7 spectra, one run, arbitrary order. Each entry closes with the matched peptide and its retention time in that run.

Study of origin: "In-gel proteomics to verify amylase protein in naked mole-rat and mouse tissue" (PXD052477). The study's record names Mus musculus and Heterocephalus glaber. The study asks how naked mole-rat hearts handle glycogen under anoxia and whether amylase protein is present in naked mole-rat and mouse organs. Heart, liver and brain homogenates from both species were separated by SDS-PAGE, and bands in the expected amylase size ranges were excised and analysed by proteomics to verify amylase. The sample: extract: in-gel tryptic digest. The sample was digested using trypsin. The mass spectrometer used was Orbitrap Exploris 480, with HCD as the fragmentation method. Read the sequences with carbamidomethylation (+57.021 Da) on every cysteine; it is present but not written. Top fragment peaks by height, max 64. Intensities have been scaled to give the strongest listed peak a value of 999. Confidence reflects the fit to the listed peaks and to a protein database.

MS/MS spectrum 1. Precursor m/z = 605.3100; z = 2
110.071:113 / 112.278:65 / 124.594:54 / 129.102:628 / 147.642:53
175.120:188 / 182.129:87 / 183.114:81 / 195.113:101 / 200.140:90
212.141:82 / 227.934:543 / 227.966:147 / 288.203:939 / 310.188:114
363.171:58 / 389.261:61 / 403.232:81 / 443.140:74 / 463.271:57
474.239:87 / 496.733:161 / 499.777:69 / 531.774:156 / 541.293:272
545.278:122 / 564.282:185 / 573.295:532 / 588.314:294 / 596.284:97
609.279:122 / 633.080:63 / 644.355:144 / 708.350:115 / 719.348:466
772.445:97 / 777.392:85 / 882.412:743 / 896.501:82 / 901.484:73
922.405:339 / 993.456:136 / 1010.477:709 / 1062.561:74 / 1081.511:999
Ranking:
1. KAQYMANDLR 99%
Assignments: 175.120: y(1); 182.129: b(2)-18; 183.114: b(2)-17; 200.140: b(2); 288.203: y(2); 310.188: b(3)-18; 403.232: y(3); 474.239: b(4)-17; 496.733: y(8)-18^2; 588.314: y(5); 719.348: y(6); 882.412: y(7); 922.405: b(8); 993.456: y(8)-17; 1010.477: y(8); 1081.511: y(9)
RT (min): 21.0

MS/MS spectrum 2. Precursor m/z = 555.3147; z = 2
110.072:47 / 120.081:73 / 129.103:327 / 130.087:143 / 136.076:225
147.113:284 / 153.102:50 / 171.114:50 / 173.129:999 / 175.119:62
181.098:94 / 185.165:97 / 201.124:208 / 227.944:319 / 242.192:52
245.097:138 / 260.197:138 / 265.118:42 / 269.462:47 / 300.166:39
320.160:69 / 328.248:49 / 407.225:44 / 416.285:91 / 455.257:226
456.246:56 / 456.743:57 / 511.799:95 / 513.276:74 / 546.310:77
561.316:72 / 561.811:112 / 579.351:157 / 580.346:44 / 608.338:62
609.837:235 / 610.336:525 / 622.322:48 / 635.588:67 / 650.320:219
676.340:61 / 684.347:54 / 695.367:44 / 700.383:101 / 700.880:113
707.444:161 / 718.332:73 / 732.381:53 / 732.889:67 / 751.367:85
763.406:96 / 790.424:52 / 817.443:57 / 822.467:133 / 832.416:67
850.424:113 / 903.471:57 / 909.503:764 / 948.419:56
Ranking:
1. SLSDKYGVLK 99%
Assignments: 129.103: y(1)-18; 130.087: y(1)-17; 136.076: imm Y; 147.113: y(1); 173.129: a(2); 201.124: b(2); 260.197: y(2); 320.160: internal YGV; 416.285: y(4); 455.257: y(8)^2; 511.799: y(9)^2; 546.310: p-18^2; 579.351: y(5); 676.340: b(6)-18; 707.444: y(6); 751.367: b(7); 822.467: y(7); 832.416: b(8)-18; 850.424: b(8); 909.503: y(8)
RT (min): 28.5

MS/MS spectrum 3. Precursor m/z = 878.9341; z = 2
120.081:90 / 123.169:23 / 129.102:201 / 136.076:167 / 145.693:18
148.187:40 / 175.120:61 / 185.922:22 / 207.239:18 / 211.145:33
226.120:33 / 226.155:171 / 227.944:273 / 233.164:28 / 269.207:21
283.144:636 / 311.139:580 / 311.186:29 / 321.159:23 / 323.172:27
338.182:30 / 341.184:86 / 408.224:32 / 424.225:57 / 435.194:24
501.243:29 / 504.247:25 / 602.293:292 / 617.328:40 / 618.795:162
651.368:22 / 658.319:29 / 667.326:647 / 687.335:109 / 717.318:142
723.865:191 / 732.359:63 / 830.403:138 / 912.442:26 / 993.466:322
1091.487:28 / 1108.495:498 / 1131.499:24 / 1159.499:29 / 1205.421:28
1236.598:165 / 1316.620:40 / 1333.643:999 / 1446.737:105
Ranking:
1. YFLPKDYLDTYYR 99%
Assignments: 120.081: imm F; 136.076: imm Y; 175.120: y(1); 211.145: internal LP; 226.155: internal PK; 283.144: a(2); 311.139: b(2); 321.159: y(2)-17; 338.182: y(2); 341.184: internal PKD; 424.225: b(3); 501.243: y(3); 504.247: internal PKDY; 602.293: y(4); 617.328: internal PKDYL; 618.795: y(9)^2; 658.319: y(10)-18^2; 667.326: y(10)^2; 717.318: y(5); 723.865: y(11)^2; 732.359: internal PKDYLD; 830.403: y(6); 993.466: y(7); 1108.495: y(8); 1236.598: y(9); 1316.620: y(10)-17; 1333.643: y(10); 1446.737: y(11)
RT (min): 44.7

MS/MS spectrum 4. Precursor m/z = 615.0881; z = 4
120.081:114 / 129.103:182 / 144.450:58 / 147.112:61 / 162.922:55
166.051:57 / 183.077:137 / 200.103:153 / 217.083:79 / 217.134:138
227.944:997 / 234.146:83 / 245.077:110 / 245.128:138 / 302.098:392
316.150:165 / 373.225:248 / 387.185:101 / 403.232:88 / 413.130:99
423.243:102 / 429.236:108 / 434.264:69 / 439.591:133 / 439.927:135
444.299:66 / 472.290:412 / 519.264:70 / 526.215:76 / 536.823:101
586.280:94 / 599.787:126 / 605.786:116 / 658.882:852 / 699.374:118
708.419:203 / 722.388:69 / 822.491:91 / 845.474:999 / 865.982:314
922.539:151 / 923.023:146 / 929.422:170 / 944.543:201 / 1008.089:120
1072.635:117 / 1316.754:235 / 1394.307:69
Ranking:
1. AQDEGLLSDIVPFKVPGKETVSK 99%
Assignments: 120.081: imm F; 129.103: y(1)-18; 147.112: y(1); 183.077: b(2)-17; 200.103: b(2); 217.083: internal DE-28; 217.134: internal PF-28; 234.146: y(2); 245.077: internal DE; 245.128: internal PF; 302.098: internal DEG; 316.150: internal LSD; 373.225: internal PFK; 423.243: y(8)^2; 429.236: internal LLSD; 434.264: y(4); 439.591: y(12)^3; 439.927: y(12)^3 iso1; 472.290: internal VPFK; 536.823: y(10)^2; 658.882: y(12)^2; 708.419: y(13)^2; 845.474: y(8); 865.982: y(16)^2; 922.539: y(17)^2; 929.422: b(9); 944.543: y(9); 1072.635: y(10); 1316.754: y(12)
RT (min): 47.0

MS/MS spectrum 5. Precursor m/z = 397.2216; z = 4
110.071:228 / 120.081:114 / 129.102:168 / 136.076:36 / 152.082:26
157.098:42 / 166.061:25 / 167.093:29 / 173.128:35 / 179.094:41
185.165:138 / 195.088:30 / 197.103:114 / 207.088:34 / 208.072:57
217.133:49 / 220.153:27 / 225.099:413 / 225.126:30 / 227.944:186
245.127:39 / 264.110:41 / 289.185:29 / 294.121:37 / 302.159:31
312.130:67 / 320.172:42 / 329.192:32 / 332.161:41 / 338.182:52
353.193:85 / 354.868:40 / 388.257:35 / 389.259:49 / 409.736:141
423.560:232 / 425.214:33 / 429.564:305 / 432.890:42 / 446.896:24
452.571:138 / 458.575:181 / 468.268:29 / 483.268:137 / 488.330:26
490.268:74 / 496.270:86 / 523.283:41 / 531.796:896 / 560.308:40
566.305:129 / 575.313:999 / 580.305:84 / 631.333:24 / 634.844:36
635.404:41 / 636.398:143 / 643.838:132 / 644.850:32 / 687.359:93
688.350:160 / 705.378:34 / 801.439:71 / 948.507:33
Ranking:
1. VLSHSPFIGYRGPR 99%
Assignments: 110.071: imm H; 120.081: imm F; 136.076: imm Y; 185.165: a(2); 197.103: internal SH-28; 207.088: internal SH-18; 217.133: internal PF-28; 225.099: internal SH; 245.127: internal PF; 294.121: internal SHS-18; 312.130: internal SHS; 320.172: internal YR; 329.192: y(3); 332.161: internal SPF; 338.182: internal LSH; 353.193: y(6)^2; 354.868: y(9)^3; 409.736: y(7)^2; 425.214: internal LSHS; 429.564: y(11)^3; 458.575: y(12)^3; 468.268: y(4)-17; 483.268: y(8)^2; 496.270: y(13)^3; 523.283: y(9)-17^2; 531.796: y(9)^2; 566.305: y(10)-18^2; 575.313: y(10)^2; 631.333: y(5)-17; 643.838: y(11)^2; 687.359: y(12)^2; 688.350: y(6)-17; 705.378: y(6); 801.439: y(7)-17; 948.507: y(8)-17
RT (min): 32.4

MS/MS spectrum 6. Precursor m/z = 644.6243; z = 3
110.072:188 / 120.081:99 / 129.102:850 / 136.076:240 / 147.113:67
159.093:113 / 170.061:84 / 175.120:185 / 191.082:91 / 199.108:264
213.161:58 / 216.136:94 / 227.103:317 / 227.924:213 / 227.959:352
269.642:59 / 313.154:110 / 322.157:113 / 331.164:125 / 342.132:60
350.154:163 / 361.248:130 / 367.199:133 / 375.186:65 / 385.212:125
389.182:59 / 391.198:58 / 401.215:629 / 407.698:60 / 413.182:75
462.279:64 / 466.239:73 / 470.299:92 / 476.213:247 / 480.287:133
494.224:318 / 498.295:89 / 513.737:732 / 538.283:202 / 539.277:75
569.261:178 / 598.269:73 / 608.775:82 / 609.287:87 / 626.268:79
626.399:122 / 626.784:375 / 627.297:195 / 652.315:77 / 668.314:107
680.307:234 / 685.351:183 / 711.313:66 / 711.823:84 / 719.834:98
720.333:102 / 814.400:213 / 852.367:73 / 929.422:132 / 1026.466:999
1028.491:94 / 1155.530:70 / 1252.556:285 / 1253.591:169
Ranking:
1. DSKYWPEPDEFHPER 99%
Assignments: 110.072: imm H; 120.081: imm F; 136.076: imm Y; 159.093: imm W; 175.120: y(1); 199.108: internal PE-28; 216.136: internal SK; 227.103: internal PE; 269.642: y(4)^2; 313.154: b(3)-18; 322.157: internal YW-28; 331.164: b(3); 342.132: internal EPD; 350.154: internal YW; 389.182: b(6)^2; 401.215: y(3); 407.698: y(6)^2; 413.182: internal WPE; 476.213: b(4)-18; 494.224: b(4); 513.737: y(8)^2; 538.283: y(4); 569.261: y(9)-18^2; 626.784: y(10)^2; 652.315: a(5); 668.314: y(5)-17; 680.307: b(5); 685.351: y(5); 711.313: y(11)-17^2; 719.834: y(11)^2; 720.333: y(11)^2 iso1; 814.400: y(6); 929.422: y(7); 1026.466: y(8); 1155.530: y(9); 1252.556: y(10)
RT (min): 38.2

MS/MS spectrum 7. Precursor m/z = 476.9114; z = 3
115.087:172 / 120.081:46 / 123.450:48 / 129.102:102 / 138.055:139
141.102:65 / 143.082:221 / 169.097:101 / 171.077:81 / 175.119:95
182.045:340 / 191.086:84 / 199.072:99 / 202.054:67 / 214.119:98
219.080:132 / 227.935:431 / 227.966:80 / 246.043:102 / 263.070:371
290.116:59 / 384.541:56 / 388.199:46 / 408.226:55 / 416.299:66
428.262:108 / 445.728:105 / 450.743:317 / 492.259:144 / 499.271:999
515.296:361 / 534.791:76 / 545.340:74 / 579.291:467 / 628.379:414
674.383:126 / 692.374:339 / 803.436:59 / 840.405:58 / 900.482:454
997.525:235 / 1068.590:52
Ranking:
1. AAAM[Oxidation]APPEEELKR 99%
Assignments: 115.087: a(2); 143.082: b(2); 175.119: y(1); 214.119: b(3); 290.116: internal AAM[Oxidation]; 416.299: y(3); 450.743: y(7)^2; 499.271: y(8)^2; 534.791: y(9)^2; 545.340: y(4); 674.383: y(5); 900.482: y(7); 997.525: y(8)
RT (min): 20.6